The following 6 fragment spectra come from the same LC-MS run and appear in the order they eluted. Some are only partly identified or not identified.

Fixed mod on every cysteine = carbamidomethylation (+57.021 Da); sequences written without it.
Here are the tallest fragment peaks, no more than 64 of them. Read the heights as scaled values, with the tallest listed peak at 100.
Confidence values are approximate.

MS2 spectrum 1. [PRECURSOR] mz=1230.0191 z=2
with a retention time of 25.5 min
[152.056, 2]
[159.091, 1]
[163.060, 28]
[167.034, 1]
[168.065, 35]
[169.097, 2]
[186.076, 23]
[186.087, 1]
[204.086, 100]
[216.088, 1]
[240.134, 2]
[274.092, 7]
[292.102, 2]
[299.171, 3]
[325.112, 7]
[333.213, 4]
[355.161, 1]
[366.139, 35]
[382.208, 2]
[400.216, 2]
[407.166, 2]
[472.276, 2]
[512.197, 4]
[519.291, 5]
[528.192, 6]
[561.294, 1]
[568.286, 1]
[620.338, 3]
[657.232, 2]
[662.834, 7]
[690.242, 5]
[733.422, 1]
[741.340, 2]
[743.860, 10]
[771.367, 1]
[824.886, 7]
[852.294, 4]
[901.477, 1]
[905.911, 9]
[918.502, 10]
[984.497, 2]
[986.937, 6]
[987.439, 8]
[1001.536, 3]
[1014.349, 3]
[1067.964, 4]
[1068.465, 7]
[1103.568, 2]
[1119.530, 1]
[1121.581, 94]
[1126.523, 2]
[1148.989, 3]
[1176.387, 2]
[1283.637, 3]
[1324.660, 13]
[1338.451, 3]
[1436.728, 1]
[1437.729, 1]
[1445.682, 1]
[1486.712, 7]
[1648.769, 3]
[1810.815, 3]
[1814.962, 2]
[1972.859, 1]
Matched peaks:
* 333.213 = y3
* 519.291 = y4
* 620.338 = y5
* 733.422 = y6
* 186.087 = b2
* 299.171 = b3
* 400.216 = b4
* 382.208 = b4-18
* 568.286 = b5-18
* 168.065 = HexNAc-2H2O oxonium
* 186.076 = HexNAc-H2O oxonium
* 204.086 = HexNAc oxonium
* 366.139 = HexHexNAc oxonium
* 528.192 = Hex2HexNAc oxonium
* 561.294 = Y1^2
* 662.834 = Y2^2
* 743.860 = Y3^2
* 824.886 = Y4^2
* 905.911 = Y5^2
* 918.502 = Y0
* 1121.581 = Y1
* 1324.660 = Y2
* 1486.712 = Y3
* 1648.769 = Y4
* 1810.815 = Y5
* 159.091 = imm(W)
Match: ANLTWSVK carrying about 1541 Da of N-glycan of unsettled composition, probability 90%
Neutral mass: 2458.024 Da

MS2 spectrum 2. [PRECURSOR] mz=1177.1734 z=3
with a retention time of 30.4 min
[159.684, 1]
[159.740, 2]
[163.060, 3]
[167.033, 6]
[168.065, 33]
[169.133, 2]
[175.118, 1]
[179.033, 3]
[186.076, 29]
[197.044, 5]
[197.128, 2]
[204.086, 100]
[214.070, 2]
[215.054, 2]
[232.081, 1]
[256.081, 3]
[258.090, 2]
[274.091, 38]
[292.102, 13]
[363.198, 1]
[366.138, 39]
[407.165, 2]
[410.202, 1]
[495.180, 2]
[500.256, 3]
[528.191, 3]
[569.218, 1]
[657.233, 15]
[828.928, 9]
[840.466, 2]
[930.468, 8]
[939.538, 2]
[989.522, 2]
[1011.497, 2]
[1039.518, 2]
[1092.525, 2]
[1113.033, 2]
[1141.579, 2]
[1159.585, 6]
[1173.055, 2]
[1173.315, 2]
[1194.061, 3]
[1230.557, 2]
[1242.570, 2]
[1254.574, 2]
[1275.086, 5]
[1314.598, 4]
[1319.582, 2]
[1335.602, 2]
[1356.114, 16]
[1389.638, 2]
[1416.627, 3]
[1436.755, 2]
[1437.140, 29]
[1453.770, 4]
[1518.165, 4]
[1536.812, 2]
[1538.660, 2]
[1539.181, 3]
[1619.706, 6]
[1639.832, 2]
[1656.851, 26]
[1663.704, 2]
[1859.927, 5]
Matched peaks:
* 175.118 = y1
* 363.198 = y3
* 500.256 = y4
* 840.466 = y7
* 939.538 = y8
* 168.065 = HexNAc-2H2O oxonium
* 186.076 = HexNAc-H2O oxonium
* 204.086 = HexNAc oxonium
* 274.091 = NeuAc-H2O oxonium
* 292.102 = NeuAc oxonium
* 366.138 = HexHexNAc oxonium
* 528.191 = Hex2HexNAc oxonium
* 657.233 = HexHexNAcNeuAc oxonium
* 828.928 = Y1^2
* 930.468 = Y2^2
* 1011.497 = Y3^2
* 1092.525 = Y4^2
* 1453.770 = Y0
* 1656.851 = Y1
* 1859.927 = Y2
Match: GN(+2075.73)ETIVNLIHSTR, probability 90%
Mods: an N-glycan of composition HexNAc4Hex6NeuAc1 on N2 | Neutral mass: 3528.498 Da | Residues whose order the peaks leave open: G1-I5, N7-I9, S11-T12

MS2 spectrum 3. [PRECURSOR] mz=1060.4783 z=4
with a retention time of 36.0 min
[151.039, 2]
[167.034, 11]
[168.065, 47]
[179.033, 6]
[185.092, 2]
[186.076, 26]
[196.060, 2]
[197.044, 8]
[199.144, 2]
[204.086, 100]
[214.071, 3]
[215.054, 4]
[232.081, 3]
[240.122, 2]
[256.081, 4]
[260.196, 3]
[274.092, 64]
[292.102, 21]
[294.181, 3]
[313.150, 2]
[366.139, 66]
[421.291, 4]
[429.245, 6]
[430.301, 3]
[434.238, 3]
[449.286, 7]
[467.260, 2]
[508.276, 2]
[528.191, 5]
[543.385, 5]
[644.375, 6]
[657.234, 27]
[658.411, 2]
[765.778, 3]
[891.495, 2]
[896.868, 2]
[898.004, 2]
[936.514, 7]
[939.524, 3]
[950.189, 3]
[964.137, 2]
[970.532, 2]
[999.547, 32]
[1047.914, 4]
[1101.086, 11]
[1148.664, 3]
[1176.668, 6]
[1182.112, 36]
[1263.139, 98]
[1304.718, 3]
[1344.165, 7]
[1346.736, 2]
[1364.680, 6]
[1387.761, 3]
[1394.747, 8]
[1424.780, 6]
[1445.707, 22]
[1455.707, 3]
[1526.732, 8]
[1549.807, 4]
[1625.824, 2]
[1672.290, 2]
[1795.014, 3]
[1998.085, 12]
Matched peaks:
* 260.196 = y2
* 430.301 = y4
* 543.385 = y5
* 658.411 = y6
* 1346.736 = y12
* 199.144 = b2
* 449.286 = b4
* 421.291 = a4
* 168.065 = HexNAc-2H2O oxonium
* 186.076 = HexNAc-H2O oxonium
* 204.086 = HexNAc oxonium
* 366.139 = HexHexNAc oxonium
* 528.191 = Hex2HexNAc oxonium
* 898.004 = Y0^2
* 999.547 = Y1^2
* 1101.086 = Y2^2
* 1182.112 = Y3^2
* 1263.139 = Y4^2
* 1344.165 = Y5^2
* 1795.014 = Y0
* 1998.085 = Y1
Match: VVLHPNYSQVDIGLIK plus an N-glycan near 2442 Da; its composition is open, taking the precursor as the M+2 isotope peak, probability 90%
Neutral mass: 4237.884 Da

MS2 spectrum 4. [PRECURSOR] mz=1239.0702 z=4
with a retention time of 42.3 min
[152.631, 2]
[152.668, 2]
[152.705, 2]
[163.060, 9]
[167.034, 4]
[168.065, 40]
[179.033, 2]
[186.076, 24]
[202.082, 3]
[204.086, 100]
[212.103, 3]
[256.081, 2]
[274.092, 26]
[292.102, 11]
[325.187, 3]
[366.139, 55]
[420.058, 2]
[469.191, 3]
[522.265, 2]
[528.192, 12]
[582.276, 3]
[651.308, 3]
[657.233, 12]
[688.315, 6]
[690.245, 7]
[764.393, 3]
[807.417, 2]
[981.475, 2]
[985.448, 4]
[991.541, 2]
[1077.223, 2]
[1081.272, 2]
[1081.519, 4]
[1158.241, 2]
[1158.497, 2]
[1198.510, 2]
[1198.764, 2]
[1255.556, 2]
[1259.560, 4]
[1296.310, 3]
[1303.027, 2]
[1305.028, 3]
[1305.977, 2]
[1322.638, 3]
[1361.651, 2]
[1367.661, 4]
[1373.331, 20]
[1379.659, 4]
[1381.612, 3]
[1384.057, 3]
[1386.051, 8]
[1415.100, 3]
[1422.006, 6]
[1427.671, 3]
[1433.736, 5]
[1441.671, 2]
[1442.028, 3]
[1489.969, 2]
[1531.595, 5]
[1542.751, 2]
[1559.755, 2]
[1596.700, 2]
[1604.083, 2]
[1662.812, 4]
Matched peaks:
* 522.265 = y4
* 651.308 = y5
* 764.393 = y6
* 1322.638 = y11
* 1379.659 = y12
* 807.417 = b7
* 991.541 = b9
* 1361.651 = y12-18
* 981.475 = b17-17^2
* 168.065 = HexNAc-2H2O oxonium
* 186.076 = HexNAc-H2O oxonium
* 204.086 = HexNAc oxonium
* 366.139 = HexHexNAc oxonium
* 528.192 = Hex2HexNAc oxonium
* 1373.331 = Y1^3
* 1422.006 = Y1+Fuc^3
* 202.082 = NS internal
* 212.103 = PN internal
* 325.187 = PNL internal
Match: MTPNLLHLAPENFYISHSPNSTAGPSCTLLEEAFR plus an N-glycan near 1038 Da; its composition is open, probability 90%
Neutral mass: 4952.252 Da

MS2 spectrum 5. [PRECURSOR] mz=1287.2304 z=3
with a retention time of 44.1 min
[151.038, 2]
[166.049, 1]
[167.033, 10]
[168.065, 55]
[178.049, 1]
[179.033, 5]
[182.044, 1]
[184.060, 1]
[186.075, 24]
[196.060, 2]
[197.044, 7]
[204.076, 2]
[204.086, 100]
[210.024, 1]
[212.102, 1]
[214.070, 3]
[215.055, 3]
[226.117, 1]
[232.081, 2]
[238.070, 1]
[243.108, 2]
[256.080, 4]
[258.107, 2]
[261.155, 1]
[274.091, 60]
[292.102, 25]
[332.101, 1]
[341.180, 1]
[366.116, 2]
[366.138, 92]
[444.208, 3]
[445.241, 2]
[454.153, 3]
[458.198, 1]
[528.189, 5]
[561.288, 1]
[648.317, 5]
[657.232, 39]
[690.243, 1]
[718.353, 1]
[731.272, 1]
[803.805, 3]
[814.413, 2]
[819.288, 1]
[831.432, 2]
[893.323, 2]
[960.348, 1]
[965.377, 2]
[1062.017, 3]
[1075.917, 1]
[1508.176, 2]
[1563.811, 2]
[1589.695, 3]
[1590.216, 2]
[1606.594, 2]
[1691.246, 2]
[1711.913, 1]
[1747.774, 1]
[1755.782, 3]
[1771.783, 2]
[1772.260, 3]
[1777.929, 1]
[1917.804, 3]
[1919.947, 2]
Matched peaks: -
Match: none found
Neutral mass: 3858.669 Da

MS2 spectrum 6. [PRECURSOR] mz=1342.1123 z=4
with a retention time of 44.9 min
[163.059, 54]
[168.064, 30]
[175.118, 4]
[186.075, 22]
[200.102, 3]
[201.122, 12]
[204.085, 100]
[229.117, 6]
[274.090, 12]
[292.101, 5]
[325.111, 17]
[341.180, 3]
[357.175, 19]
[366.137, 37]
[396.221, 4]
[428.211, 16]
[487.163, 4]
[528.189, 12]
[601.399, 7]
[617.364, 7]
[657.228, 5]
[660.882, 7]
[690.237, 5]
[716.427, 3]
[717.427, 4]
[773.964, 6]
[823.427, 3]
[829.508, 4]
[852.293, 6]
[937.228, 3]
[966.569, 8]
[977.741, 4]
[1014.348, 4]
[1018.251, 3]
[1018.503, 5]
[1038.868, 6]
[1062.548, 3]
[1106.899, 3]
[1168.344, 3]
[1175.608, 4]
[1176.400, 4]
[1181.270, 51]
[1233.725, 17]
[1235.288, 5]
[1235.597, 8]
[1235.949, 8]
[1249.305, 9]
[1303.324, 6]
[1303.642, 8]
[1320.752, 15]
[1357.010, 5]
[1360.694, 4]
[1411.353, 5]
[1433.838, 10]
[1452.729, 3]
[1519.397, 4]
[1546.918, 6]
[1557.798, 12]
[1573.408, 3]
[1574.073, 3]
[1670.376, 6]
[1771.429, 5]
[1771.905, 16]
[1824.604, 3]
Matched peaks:
* 175.118 = y1
* 601.399 = y5
* 716.427 = y6
* 829.508 = y7
* 966.569 = y8
* 1233.725 = y11
* 617.364 = y11^2
* 1320.752 = y12
* 660.882 = y12^2
* 1433.838 = y13
* 717.427 = y13^2
* 1546.918 = y14
* 773.964 = y14^2
* 229.117 = b2
* 357.175 = b3
* 428.211 = b4
* 823.427 = b8
* 1303.642 = b25-17^2
* 201.122 = a2
* 168.064 = HexNAc-2H2O oxonium
* 186.075 = HexNAc-H2O oxonium
* 204.085 = HexNAc oxonium
* 366.137 = HexHexNAc oxonium
* 528.189 = Hex2HexNAc oxonium
* 1181.270 = Y1^3
* 1357.010 = Y4^3
* 200.102 = QA internal
* 396.221 = PLGQ internal
Match: DLQAPLGQSFSCSNSSIILSPAVHLDLLSLR, glycosylated (about 2027 Da of glycan, composition uncertain), probability 90%
Neutral mass: 5364.420 Da

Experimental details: The proteins underwent trypsin digestion. Precursors were fragmented using HCD.